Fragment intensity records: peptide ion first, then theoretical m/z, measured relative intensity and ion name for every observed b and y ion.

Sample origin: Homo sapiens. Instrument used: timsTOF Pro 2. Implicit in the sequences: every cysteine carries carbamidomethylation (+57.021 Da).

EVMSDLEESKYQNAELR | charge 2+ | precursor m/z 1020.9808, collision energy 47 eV
488.283 55 y4
602.326 81 y5
804.344 59 b7
1021.543 100 y8
1108.575 27 y9

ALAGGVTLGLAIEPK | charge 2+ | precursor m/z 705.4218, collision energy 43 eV
244.166 97 y2
256.166 44 b3
370.208 69 b5
373.208 64 y3
469.277 32 b6
557.329 71 y5
670.413 44 y6
683.409 27 b8
727.435 21 y7
740.430 29 b9
840.519 100 y8
924.551 21 b11
941.567 80 y9
1040.635 20 y10
1097.656 27 y11
1154.678 57 y12
1225.715 6 y13

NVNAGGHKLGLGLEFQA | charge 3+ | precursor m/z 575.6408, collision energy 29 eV
214.119 55 b2
328.162 44 b3
365.182 66 y3
399.199 32 b4
616.349 80 b13^2+
635.351 61 y12^2+
650.300 45 b7
663.862 100 y13^2+
680.870 91 b14^2+
699.380 65 y14^2+
754.404 51 b15^2+
756.402 37 y15^2+
818.434 29 b16^2+

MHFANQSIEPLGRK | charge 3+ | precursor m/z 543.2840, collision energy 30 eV
301.131 24 b5^2+
360.235 32 y3
473.319 35 y4
487.212 28 b4
570.372 33 y5
571.320 19 y10^2+
601.255 27 b5
680.373 34 y12^2+
699.415 100 y6
729.314 32 b6
812.499 32 y7
816.346 37 b7
899.531 31 y8
929.430 12 b8
1027.589 28 y9

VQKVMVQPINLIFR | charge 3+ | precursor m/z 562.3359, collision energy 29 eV
322.187 40 y2
356.229 39 b3
407.236 76 b7^2+
436.771 91 y7^2+
455.298 34 b4
455.763 51 b8^2+
512.305 78 b9^2+
548.355 46 y4
550.335 44 y9^2+
569.326 62 b10^2+
586.338 59 b5
615.855 34 y10^2+
662.398 100 y5
665.389 31 y11^2+
685.407 50 b6
775.482 55 y6
813.465 16 b7
872.535 72 y7
1000.594 90 y8

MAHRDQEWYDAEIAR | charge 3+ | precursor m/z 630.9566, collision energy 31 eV
306.140 56 b5^2+
359.240 61 y3
370.169 47 b6^2+
434.690 54 b7^2+
488.283 53 y4
496.245 42 b4
527.730 77 b8^2+
559.320 100 y5
609.261 52 b9^2+
611.272 53 b5
640.799 86 y10^2+
666.775 47 b10^2+
674.347 69 y6
702.294 53 b11^2+
837.410 53 y7
844.892 63 y13^2+
868.373 52 b7
880.411 59 y14^2+
1054.452 33 b8

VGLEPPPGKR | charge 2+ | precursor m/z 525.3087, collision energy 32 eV
457.288 100 y4
554.341 42 y5
593.329 32 b6
651.394 61 y6
780.436 45 y7
950.542 42 y9